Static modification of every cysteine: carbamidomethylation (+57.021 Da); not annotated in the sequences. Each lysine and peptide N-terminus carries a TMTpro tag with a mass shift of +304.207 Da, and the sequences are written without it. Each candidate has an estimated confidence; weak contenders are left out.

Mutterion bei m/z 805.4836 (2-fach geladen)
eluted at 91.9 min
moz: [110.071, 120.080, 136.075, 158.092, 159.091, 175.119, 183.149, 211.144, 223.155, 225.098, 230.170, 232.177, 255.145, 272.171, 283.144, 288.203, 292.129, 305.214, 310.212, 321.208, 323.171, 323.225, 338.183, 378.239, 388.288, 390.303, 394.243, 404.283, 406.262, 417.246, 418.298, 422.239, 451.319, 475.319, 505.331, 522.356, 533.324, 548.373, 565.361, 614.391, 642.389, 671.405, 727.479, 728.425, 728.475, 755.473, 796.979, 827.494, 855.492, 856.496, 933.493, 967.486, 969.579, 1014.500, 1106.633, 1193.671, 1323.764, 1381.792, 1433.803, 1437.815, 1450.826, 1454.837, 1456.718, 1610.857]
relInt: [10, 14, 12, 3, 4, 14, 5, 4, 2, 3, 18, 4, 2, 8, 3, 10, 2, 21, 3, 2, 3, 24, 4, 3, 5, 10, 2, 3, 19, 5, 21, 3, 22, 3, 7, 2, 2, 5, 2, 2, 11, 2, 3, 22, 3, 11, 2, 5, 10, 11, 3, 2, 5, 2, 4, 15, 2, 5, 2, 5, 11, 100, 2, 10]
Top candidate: ISHLPLVEELR (0.99)
Modifications: only the fixed ones; Calculated monoisotopic mass: 1608.9524 Da; Bonds covered: 7 of 10; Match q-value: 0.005; Source protein: DNA replication licensing factor MCM2 (Mcm2, P97310); Protein positions: 285-295; Organism: Mus musculus; Residues the ladder does not order: P5-E8
Peak assignments: 305.214: cleaved tag; 418.298: b(1); 175.119: y(1); 755.473: b(4); 642.389: b(3); 110.071: immonium H; 288.203: y(2); 855.492: y(7); 390.303: a(1); 505.331: b(2); 417.246: y(3); 338.183: SHL internal; 158.092: y(1)-17; 310.212: PLV internal; 727.479: a(4); 614.391: a(3)

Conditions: Source organism: Mus musculus. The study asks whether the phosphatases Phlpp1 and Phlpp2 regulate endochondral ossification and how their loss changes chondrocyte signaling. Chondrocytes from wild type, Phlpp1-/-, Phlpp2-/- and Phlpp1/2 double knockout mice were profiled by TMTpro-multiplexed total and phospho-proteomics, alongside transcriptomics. Experimental condition: material: chondrocytes; extract: total protein (unenriched); fraction: 08. Cleaved with trypsin. Acquired on Orbitrap Fusion Lumos.